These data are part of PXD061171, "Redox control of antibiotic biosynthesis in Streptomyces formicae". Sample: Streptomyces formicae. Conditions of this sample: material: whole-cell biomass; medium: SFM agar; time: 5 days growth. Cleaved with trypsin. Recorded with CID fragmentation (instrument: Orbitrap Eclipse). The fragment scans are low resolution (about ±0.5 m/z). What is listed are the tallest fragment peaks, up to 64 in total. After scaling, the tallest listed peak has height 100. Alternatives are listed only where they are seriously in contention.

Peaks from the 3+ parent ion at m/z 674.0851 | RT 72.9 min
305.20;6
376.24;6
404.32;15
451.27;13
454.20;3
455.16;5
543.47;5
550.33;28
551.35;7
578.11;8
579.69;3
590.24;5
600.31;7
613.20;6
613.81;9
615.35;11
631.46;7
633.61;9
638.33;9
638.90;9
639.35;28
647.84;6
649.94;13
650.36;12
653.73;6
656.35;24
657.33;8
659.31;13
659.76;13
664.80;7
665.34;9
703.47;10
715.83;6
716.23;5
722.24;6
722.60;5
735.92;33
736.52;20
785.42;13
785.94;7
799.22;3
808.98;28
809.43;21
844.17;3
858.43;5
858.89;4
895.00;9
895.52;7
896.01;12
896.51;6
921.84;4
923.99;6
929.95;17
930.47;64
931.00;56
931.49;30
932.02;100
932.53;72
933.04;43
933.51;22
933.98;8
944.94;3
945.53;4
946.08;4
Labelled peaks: 376.24 a1; 404.32 b1; 451.27 y1; 550.33 y2; 551.35 y2 M+1; 578.11 y5(2+); 590.24 b2; 649.94 b5(2+); 659.76 y6(2+); 665.34 y3; 703.47 b3; 716.23 y7(2+); 722.60 y4; 735.92 b7(2+); 785.42 b8(2+); 808.98 y8(2+)
Candidates, best first:
* [+304.2071]-VWIYK[+304.2071]GDVK[+304.2071]: secure
Modified residues: a TMTpro tag on the N-terminus, a TMTpro tag on K5 and a TMTpro tag on K9
Calculated monoisotopic mass: 2019.2339 Da
Precursor error: -0.2 ppm
Backbone bonds with an ion: 8 of 8
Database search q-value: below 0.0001
From protein: Small ribosomal subunit protein uS3 (rpsC, A0A291QDP0)
Residues: 199-207
Organism: Streptomyces formicae
Precursor neutral mass: 2019.233 Da
Order not shown by the fragments: none